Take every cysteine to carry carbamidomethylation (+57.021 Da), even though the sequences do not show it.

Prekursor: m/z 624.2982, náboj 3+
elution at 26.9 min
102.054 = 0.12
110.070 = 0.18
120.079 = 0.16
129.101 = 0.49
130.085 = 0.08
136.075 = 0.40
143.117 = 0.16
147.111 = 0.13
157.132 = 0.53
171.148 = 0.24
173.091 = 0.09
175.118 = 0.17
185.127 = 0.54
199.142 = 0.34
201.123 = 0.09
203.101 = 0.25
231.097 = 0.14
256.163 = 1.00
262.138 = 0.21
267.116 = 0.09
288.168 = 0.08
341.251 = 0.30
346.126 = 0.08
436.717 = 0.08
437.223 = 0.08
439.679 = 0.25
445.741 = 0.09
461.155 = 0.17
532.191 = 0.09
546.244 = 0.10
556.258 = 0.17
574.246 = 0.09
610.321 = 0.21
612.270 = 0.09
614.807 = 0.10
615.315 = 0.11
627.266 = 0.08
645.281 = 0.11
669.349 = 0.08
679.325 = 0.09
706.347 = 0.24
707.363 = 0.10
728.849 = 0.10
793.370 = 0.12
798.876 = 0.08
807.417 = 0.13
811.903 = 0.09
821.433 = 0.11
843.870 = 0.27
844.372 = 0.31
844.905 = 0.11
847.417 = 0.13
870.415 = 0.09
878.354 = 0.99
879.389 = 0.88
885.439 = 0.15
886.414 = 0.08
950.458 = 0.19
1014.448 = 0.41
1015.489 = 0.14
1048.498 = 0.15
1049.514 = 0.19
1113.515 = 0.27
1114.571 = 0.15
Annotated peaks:
mz,ion
147.111,y1 +K
262.138,y2 +D
610.321,y5 +GYK
1014.448,y8 +EM[Oxidation]Q
1113.515,y9 +V
843.870,y14++
879.389,y15++ +A
185.127,b2 +IA
129.101,y1-H2O
130.085,y1-NH3
1049.514,y9-CH4SO
627.266,b6-H2O
157.132,a2
102.054,Imm-E
136.075,Imm-Y
844.372,y14++ M+1
Ranking:
- IATEDDLVEM[Oxidation]QGYKDK (confidence 99%)
Elemental formula: C79H127N19O31S | Error: +3.3 ppm | Matched intensity: 38% | Backbone bonds with an ion: 7 of 15 | Protein: Mitofusin-1 (MFN1, Q8IWA4) | Position in protein: 48-63 | Species: Homo sapiens | Measured neutral mass: 1869.873 Da

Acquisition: This sample is of Homo sapiens origin. Digested with trypsin. Fragmented using HCD.